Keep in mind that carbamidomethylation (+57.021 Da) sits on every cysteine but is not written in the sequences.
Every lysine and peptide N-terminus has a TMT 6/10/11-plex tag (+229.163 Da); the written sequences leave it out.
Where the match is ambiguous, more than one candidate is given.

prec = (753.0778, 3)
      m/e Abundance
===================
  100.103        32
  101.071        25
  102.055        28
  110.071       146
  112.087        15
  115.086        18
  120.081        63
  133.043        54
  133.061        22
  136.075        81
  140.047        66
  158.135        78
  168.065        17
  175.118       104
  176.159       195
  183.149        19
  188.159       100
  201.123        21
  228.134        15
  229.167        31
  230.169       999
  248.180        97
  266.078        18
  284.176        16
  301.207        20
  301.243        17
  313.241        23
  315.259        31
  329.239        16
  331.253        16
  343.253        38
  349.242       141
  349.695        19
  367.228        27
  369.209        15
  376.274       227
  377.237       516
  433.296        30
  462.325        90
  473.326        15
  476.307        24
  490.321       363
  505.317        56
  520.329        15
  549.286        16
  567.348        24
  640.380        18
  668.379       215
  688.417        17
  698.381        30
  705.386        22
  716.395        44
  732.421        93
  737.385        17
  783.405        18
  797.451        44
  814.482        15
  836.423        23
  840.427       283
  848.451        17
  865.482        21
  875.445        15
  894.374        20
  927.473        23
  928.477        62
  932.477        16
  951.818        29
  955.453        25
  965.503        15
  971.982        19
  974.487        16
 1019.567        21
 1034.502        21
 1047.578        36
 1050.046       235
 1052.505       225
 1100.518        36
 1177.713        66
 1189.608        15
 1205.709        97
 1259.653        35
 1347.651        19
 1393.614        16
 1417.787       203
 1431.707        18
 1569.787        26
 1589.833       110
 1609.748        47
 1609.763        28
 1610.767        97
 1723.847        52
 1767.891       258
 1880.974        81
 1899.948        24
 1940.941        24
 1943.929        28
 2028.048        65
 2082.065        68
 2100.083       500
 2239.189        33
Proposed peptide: FLPTCKPDGN(+0.98)YEK - 0.99
Modified residues: deamidation on N10 | Monoisotopic mass: 2256.2069 Da | Precursor mass error: +2.1 ppm | Explained intensity: 58% | Bonds covered: 11 of 12 | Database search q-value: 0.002 | From protein: Thyroglobulin type-1 domain-containing protein (NEMVEDRAFT_v1g113598, A7SCV6) | Protein's organism: Nematostella vectensis
Peak annotations:
  230.17 whole tag
  377.24 b1+
  490.32 b2+
  840.43 y5+
  1767.89 y11+
  376.27 y1+
  1052.51 y7+
  668.38 y3+
  1417.79 b8+
  349.24 a1+
  1589.83 b10+
  1205.71 b6+
  462.33 a2+
  1880.97 y12+
  136.08 imm. Y
  1177.71 a6+
  120.08 imm. F
  928.48 internal-PTCKPD
  505.32 y2+
  133.04 imm. C(cam)
  716.40 internal-PTCK
  102.06 imm. E
  1569.79 y9+
  955.45 y6+
  705.39 y8++
  1034.50 y7-H2O+
  783.41 y4+
  688.42 b4+
  848.45 b5+
  875.45 y11-H2O++

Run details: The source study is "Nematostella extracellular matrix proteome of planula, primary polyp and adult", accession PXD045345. The sample was obtained from Nematostella vectensis. The sample: material: decellularized mesoglea (extracellular matrix). Digestion protease: trypsin. Spectra from Q Exactive.